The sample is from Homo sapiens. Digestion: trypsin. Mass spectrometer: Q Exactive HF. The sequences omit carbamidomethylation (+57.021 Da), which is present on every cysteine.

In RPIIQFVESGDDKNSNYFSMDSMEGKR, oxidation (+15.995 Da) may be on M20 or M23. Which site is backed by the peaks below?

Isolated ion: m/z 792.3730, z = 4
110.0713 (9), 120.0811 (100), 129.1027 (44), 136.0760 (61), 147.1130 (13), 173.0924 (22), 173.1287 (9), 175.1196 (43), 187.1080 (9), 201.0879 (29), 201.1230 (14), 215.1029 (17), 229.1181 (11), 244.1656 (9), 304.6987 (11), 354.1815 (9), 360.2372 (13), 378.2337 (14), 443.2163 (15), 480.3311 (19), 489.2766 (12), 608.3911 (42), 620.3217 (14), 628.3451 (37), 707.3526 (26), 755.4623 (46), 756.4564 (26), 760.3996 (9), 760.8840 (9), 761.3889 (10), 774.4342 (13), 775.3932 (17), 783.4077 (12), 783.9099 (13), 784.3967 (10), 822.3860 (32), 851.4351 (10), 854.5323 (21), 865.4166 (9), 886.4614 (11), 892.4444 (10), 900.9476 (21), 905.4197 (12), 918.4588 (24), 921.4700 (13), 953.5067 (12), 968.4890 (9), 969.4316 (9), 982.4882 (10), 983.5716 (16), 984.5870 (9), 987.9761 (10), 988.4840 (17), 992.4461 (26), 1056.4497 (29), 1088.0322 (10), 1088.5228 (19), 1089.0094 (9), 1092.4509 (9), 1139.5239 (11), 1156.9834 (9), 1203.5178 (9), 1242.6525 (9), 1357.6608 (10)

Site assignment: M20 (RPIIQFVESGDDKNSNYFSM[+15.9949]DSMEGKR). Placement on M20 fits y5 at 620.3217, y6 at 707.3526 and y7 at 822.3860; placement on M23 does not.

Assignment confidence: very high
Peaks accounted for:
- y1 +R, 175.1196
- y3 +GK, 360.2372
- y4 +E, 489.2766
- y5 +M, 620.3217
- y6 +S, 707.3526
- y6 2+, 354.1815
- y7 +D, 822.3860
- y9 +SM[+15.9949], 1056.4497
- y10 +F, 1203.5178
- y19 2+, 1092.4509
- y20 2+ +E, 1156.9834
- b4, 480.3311
- b5 +Q, 608.3911
- b5 2+, 304.6987
- b6 +F, 755.4623
- b6 2+, 378.2337
- b7 +V, 854.5323
- b8 +E, 983.5716
- b11 +SGD, 1242.6525
- b16 2+, 900.9476
- b17 2+ +Y, 982.4882
- y8-CH4SO, 905.4197
- y9-CH4SO, 992.4461
- y10-CH4SO, 1139.5239
- b16-NH3 2+, 892.4444
- internal VE-CO, 201.1230
- internal VE, 229.1181
- imm F, 120.0811
- imm Y, 136.0760